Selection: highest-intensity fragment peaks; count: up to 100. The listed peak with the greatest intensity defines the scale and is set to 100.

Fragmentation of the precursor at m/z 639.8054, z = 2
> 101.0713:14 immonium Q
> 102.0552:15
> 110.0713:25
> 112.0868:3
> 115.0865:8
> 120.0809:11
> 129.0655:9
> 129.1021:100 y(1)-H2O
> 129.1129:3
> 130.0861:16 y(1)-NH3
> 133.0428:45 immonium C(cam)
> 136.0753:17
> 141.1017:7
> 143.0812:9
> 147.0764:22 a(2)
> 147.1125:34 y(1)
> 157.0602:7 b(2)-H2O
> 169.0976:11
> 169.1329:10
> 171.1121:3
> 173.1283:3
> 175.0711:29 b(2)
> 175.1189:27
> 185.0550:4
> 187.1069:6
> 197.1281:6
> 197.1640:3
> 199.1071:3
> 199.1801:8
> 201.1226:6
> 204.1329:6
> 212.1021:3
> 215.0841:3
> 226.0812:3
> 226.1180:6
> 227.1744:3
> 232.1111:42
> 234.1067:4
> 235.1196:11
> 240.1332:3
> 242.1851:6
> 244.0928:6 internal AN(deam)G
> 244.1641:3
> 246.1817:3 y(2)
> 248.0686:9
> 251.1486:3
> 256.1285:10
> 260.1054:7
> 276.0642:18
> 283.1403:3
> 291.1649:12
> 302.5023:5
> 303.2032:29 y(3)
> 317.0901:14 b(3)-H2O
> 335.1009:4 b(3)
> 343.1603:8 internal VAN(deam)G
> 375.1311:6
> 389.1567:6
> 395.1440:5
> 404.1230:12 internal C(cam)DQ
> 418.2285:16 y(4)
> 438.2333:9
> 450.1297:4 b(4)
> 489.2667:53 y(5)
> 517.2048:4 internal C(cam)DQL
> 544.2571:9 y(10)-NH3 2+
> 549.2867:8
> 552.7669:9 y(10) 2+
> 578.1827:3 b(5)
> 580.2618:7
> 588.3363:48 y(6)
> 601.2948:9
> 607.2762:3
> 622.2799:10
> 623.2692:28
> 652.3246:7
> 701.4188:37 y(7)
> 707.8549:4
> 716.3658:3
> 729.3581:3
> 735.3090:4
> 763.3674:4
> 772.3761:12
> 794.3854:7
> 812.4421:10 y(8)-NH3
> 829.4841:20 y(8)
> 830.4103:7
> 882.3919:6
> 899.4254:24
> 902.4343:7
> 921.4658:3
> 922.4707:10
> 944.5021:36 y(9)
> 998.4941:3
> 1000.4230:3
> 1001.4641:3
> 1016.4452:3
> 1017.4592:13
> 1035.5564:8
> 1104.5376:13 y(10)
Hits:
#1 SSC(cam)DQLVAN(deam)GVK: 99%
Formula: C51H87N15O21S; Precursor error: +3.2 ppm; Share of listed intensity explained: 51%; Backbone bonds with an ion: 10 of 11; Neutral mass: 1277.596 Da; Stretches of unproven order: none

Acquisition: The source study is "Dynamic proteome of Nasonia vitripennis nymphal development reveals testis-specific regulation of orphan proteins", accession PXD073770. Organism(s): Nasonia vitripennis. Cleaved with trypsin. Instrument: Q Exactive HF.